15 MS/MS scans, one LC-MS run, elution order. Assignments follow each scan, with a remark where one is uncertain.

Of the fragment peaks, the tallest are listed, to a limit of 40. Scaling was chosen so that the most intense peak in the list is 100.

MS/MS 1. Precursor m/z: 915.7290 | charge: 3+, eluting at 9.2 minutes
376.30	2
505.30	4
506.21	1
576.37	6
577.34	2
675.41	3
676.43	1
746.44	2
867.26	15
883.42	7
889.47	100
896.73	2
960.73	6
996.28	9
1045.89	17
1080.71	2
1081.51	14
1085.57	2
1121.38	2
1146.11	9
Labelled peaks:
b4 867.26
b5 996.28
y3 576.37
y2 505.30
y4 675.41
y1 376.30
y3 iso1 577.34
b16^2 1085.57
y5 746.44
y2 iso1 506.21
y4 iso1 676.43
Best hit: (tmt)-QEHY(ph)EEEEDEEDGAAVAEK(tmt)
Conf.: more likely than not, 75%
Could also be: something unlisted [less likely, 25%]

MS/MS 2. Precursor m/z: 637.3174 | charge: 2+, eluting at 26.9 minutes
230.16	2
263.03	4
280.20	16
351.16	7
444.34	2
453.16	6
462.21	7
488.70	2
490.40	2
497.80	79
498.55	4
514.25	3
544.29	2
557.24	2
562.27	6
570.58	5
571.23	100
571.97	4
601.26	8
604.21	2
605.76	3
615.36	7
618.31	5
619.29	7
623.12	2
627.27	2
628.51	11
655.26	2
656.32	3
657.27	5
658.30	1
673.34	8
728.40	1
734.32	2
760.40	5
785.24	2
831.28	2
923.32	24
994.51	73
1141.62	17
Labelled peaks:
b7 994.51
b6 923.32
b8 1141.62
y2 280.20
parent-18^2 628.51
b4 673.34
y5 601.26
y3 351.16
b5 760.40
y2-17 263.03
b4-17 656.32
y4 514.25
b3 544.29
b4-18 655.26
Best hit: (tmt)-NSLESYAFN
Conf.: almost certain, 99%
Could also be: none close
Chemical formula: C54[13C]4H85N12[15N]O19
Monoisotopic mass: 1272.6189 Da
Explained intensity: 42%
Bonds covered: 6 of 8
Protein's organism: Mus musculus
Termini: one end was not made by the enzyme

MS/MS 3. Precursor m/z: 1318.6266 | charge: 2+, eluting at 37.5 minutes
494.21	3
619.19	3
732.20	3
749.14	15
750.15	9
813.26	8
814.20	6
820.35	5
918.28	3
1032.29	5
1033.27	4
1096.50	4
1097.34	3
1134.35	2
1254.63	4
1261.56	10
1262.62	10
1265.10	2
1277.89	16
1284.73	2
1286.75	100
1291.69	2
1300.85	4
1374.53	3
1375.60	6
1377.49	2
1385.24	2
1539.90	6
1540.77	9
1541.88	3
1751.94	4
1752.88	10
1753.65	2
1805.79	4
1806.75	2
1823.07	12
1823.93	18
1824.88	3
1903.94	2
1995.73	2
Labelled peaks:
y13 1823.07
y8 1261.56
y8 iso1 1262.62
b5 813.26
y10 1539.90
y12 1751.94
b8 1096.50
y13-17 1805.79
b10 1374.53
b2 494.21
b8 iso1 1097.34
y5 918.28
y4 732.20
y3 619.19
y13-17 iso1 1806.75
b14 1903.94
Best hit: (tmt)-YTM(ox)GDAPDYDQSQWLNEK(tmt) isolated at M+1
Conf.: highly likely, 85%
Could also be: something unlisted [less likely, 15%]
Chemical formula: C110[13C]8H173N25[15N]2O39S
Monoisotopic mass: 2634.2314 Da
Explained intensity: 25%
Bonds covered: 8 of 17
Protein's organism: Mus musculus

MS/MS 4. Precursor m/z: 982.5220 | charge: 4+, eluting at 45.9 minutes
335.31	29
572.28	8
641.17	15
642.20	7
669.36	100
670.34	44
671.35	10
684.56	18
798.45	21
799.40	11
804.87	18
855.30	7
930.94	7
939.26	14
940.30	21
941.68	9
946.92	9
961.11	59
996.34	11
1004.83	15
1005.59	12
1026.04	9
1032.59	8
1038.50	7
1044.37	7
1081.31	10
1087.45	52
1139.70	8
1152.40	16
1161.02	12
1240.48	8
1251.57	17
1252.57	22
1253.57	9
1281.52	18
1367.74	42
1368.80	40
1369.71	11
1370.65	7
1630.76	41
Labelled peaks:
y4 669.36
b18-18^2 1087.45
y4 iso1 670.34
b9 1367.74
b9 iso1 1368.80
y4^2 335.31
b21^2 1252.57
y5 798.45
b22^2 1281.52
y14^2 804.87
b16^2 1004.83
b19^2 1161.02
y5 iso1 799.40
y21^2 1139.70
y3 572.28
b5 855.30
Best hit: (tmt)-LQQQQQQQQPGQGTAEPSQPSGPTVASLEPPVK(tmt)
Conf.: about even, 60%
Could also be: something unlisted [about even, 40%]

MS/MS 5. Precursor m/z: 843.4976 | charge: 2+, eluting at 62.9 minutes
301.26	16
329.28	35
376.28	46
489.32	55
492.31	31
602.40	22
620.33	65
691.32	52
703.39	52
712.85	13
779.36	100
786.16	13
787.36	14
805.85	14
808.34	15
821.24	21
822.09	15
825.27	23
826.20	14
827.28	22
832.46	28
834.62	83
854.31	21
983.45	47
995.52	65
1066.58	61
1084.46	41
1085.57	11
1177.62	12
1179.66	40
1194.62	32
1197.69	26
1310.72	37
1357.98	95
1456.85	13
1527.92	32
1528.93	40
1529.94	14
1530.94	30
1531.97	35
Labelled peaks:
parent-18^2 834.62
y6 995.52
b3 620.33
y7 1066.58
y2 489.32
b4 691.32
y4 703.39
b6 983.45
y1 376.28
b7 1084.46
b8-18 1179.66
b9 1310.72
b1 329.28
y8 1194.62
b2 492.31
y5 832.46
b8 1197.69
y3 602.40
b5 854.31
a1 301.26
y8-17 1177.62
b7 iso1 1085.57
Best hit: (tmt)-VYQAYETILK(tmt)
Conf.: almost certain, 99%
Could also be: none close
Chemical formula: C74[13C]8H130N14[15N]2O21
Monoisotopic mass: 1684.9806 Da
Explained intensity: 63%
Bonds covered: 9 of 9
Protein's organism: Mus musculus
Termini: one end was not made by the enzyme

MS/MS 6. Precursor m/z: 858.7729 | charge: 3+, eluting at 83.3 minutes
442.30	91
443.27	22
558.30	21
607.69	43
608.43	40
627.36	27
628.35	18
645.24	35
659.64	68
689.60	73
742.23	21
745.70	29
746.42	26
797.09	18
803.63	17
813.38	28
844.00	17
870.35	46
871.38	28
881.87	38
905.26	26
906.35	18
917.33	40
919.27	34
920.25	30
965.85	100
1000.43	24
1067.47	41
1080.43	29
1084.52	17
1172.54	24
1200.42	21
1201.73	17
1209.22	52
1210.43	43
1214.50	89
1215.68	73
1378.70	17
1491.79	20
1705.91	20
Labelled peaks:
y4 442.30
b11 1214.50
b11 iso1 1215.68
b12^2 689.60
y9 870.35
b20^2 or y11-17 1067.47
b17^2 917.33
b16^2 881.87
b13^2 745.70
y8 813.38
y9 iso1 871.38
y6 627.36
b8 905.26
b22^2 1172.54
y4 iso1 443.27
b23^2 1200.42
y7 742.23
b10^2 558.30
b8 iso1 906.35
b15-18^2 844.00
b14^2 803.63
y11 1084.52
Best hit: (tmt)-GANSSSGN(deam)PLVYLDVGADGQPLGR
Conf.: more likely than not, 70%
Could also be: (tmt)-GAN(deam)SSSGNPLVYLDVGADGQPLGR [less likely, 15%]; something unlisted [less likely, 15%]

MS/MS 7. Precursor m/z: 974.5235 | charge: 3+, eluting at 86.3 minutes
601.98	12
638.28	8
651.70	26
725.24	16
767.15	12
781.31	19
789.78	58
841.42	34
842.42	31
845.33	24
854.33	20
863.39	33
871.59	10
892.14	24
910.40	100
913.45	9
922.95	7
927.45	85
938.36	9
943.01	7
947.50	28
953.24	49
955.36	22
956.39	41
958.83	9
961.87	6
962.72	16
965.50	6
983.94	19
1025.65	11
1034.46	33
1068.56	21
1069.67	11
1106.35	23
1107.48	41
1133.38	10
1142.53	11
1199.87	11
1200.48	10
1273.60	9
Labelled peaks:
b11^2 927.45
b9^2 789.78
b13^2 1034.46
b10^2 863.39
y6 955.36
y7 1068.56
y5 854.33
b12^2 983.94
y4 767.15
b13-18^2 1025.65
b16^2 1199.87
b15^2 1142.53
y7 iso1 1069.67
y6-17 938.36
b17^2 1273.60
y3 638.28
Best hit: (tmt)-IK(tmt)EN(deam)MQVFEFQLTSEDM(ox)K(tmt)
Conf.: about even, 60%
Could also be: (tmt)-IK(tmt)ENMQ(deam)VFEFQLTSEDM(ox)K(tmt) [less likely, 15%]; (tmt)-IK(tmt)ENMQVFEFQLTSEDM(ox)K(tmt) isolated at M+1 [less likely, 15%]; something unlisted [less likely, 10%]
Protein's organism: Mus musculus

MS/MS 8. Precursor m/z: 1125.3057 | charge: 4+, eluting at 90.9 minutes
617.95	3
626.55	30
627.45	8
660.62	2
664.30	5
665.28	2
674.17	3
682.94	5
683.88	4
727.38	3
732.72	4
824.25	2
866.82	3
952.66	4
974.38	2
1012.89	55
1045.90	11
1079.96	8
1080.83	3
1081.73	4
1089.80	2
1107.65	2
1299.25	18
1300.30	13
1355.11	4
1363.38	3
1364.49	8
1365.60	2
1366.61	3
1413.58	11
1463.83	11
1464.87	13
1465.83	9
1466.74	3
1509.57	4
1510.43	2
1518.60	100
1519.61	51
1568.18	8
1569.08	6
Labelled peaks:
y24^2 1518.60
y24^3 1012.89
b9^2 626.55
y20^2 1299.25
b11 1463.83
y25^3 1045.90
y22^2 1413.58
y16^2 1079.96
b10 1364.49
b4 664.30
b6 952.66
b5 824.25
b4 iso1 665.28
b10 iso1 1365.60
Best hit: (tmt)-YASIC(cam)QQNGLVPIVEPEVLPDGDHDLEHC(cam)Q(deam)YVSEK(tmt)
Conf.: more likely than not, 65%
Could also be: something unlisted [less likely, 35%]

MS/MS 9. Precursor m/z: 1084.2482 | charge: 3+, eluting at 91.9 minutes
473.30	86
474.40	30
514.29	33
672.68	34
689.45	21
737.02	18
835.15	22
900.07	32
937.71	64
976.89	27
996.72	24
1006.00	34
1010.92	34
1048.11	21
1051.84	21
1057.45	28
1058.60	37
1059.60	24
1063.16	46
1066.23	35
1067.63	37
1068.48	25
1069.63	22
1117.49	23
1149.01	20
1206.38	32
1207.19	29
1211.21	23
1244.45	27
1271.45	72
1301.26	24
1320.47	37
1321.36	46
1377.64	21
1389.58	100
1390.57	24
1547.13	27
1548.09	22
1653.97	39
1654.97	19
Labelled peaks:
b20^2 1389.58
y2 473.30
b18^2 1271.45
b13^2 937.71
b19^2 1320.47
b15-18^2 1058.60
b15^2 1067.63
y15^2 or b14^2 1010.92
a2 or b8^2 672.68
b17^2 1206.38
y2 iso1 474.40
b5 1057.45
y19^2 1211.21
b16^2 1149.01
Best hit: (tmt)-K(tmt)IEIDN(deam)GDELTADFLYDEVHPK(tmt) isolated at M+1
Conf.: about even, 55%
Could also be: something unlisted [about even, 45%]

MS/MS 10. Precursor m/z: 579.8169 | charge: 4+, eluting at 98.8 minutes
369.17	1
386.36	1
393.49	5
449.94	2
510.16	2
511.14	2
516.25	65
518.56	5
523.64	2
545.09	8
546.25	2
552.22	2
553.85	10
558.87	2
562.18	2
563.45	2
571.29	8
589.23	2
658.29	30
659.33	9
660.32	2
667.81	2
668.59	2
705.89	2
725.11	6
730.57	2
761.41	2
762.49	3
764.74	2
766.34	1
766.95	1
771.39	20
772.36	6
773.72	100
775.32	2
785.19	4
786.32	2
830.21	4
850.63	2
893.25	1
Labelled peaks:
y13^2 773.72
y13^3 516.25
b4 658.29
b5 771.39
y14^3 553.85
b4 iso1 659.33
y5-18 571.29
b3 545.09
b5 iso1 772.36
y12^2 725.11
y5 589.23
b3 iso1 546.25
y11^2 667.81
Best hit: (tmt)-EN(deam)ALLPNWLHLPVGYHGR
Conf.: highly likely, 95%
Could also be: none close
Chemical formula: C105[13C]4H163N28[15N]O27
Monoisotopic mass: 2315.2378 Da
Explained intensity: 82%
Bonds covered: 6 of 17
Protein's organism: Mus musculus

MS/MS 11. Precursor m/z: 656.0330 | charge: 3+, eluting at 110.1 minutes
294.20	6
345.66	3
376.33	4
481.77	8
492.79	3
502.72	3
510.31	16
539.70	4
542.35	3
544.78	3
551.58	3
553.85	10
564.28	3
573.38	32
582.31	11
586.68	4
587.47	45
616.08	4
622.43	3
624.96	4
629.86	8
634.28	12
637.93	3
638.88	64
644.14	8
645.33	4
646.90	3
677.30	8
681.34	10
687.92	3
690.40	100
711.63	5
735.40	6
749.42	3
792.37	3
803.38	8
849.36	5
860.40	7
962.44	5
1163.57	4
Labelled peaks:
y4 or b13^2 690.40
b12^2 638.88
y3 587.47
b11-18^2 573.38
b9^2 510.31
b11^2 582.31
b13-18^2 681.34
b10^2 553.85
b12-18^2 629.86
y5 803.38
b8^2 481.77
y6 860.40
y3^2 294.20
b5 735.40
b8 962.44
b7 849.36
y1 376.33
b11 1163.57
y8^2 502.72
y4^2 345.66
b10-18^2 544.78
b6 792.37
b4 622.43
Best hit: (tmt)-SAYALGGLGSGICPNK(tmt)
Conf.: almost certain, 99%
Could also be: none close
Chemical formula: C81[13C]8H146N20[15N]2O25S
Monoisotopic mass: 1965.0759 Da
Explained intensity: 83%
Bonds covered: 11 of 15
Protein's organism: Mus musculus

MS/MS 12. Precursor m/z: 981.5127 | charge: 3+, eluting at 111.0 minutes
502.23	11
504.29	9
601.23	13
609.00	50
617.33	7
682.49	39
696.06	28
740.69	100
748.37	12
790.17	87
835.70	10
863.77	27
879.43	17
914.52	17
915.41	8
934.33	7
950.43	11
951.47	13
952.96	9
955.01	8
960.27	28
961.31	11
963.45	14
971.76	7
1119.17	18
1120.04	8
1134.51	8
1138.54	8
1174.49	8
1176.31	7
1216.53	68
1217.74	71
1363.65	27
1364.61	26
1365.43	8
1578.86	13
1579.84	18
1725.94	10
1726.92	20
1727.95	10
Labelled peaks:
b13^2 740.69
b14^2 790.17
y9 1216.53
y9^2 609.00
y10^2 682.49
b12-18^2 696.06
b17-18^2 or b8-18 960.27
y10 1363.65
b15^2 863.77
y10 iso1 1364.61
b7 879.43
b14 1578.86
a8 950.43
b15 1725.94
y2 504.29
b10 1174.49
y3 617.33
y15^2 934.33
Best hit: (tmt)-GVGM(ox)GMTVPVSFAVFPNEDGSLQK(tmt) isolated at M+1
Conf.: about even, 50%
Could also be: (tmt)-GVGMGM(ox)TVPVSFAVFPNEDGSLQK(tmt) isolated at M+1 [about even, 40%]
Protein's organism: Mus musculus

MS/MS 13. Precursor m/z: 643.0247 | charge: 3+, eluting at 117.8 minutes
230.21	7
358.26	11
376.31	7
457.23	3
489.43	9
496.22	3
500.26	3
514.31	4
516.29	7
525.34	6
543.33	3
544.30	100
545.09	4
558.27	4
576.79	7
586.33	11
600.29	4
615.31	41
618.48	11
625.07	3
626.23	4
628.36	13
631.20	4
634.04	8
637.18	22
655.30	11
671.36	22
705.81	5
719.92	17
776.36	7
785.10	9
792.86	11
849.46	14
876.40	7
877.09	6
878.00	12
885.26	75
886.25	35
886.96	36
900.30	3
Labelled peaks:
y8^2 615.31
y9^2 671.36
parent-18^3 637.18
b10^2 719.92
b3 586.33
y11^2 792.86
y1-18 358.26
y3 618.48
b9^2 655.30
y2 489.43
y1 376.31
b11^2 776.36
b7^2 514.31
Best hit: (tmt)-LNELLTNMEELK(tmt) + a sodium ion in place of a proton (+21.982 Da) (site open)
Conf.: highly likely, 90%
Could also be: none close
Protein's organism: Mus musculus

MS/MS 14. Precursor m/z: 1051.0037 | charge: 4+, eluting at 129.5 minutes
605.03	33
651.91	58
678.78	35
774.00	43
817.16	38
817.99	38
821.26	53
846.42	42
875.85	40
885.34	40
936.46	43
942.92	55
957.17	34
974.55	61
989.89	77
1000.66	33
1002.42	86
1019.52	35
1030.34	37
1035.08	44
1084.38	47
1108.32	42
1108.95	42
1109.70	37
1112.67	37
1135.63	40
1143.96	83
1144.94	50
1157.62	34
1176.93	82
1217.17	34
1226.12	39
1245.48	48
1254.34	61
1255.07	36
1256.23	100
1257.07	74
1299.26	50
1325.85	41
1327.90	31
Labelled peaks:
b8 1002.42
y18^2 1143.96
y20^2 1254.34
b10 1245.48
y17^2 1108.95
y28^3 1109.70
y21^2 1327.90
Best hit: (tmt)-N(deam)EEDVGAGDQGLMFGYATDETEEC(cam)MPLTIVLAHK(tmt) isolated at M+1
Conf.: about even, 60%
Could also be: (tmt)-NEEDVGAGDQ(deam)GLMFGYATDETEEC(cam)MPLTIVLAHK(tmt) isolated at M+1 [less likely, 5%]; something unlisted [less likely, 35%]

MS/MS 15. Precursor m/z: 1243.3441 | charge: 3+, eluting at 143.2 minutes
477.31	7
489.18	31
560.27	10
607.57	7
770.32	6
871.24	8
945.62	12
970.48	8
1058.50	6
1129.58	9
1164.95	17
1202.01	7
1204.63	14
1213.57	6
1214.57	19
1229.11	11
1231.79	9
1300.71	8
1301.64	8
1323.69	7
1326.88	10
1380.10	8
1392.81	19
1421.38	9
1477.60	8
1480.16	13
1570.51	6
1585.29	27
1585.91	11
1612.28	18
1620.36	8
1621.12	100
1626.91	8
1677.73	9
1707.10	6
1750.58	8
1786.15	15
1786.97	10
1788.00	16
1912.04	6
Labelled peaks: none made
Best hit: no confident match

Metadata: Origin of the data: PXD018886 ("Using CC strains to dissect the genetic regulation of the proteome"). The sample analysed here came from Mus musculus. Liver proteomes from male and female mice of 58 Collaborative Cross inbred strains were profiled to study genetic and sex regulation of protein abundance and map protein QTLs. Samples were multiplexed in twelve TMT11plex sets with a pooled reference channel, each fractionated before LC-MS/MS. Experimental condition: material: liver; strain: Collaborative Cross inbred strains (mixed); mixed: 10 Collaborative Cross mice of both sexes plus pooled reference channel. Proteins were proteolysed with trypsin. Spectra were recorded on Orbitrap Fusion Lumos using CID fragmentation. Expect fragment mass errors of up to 0.5 m/z.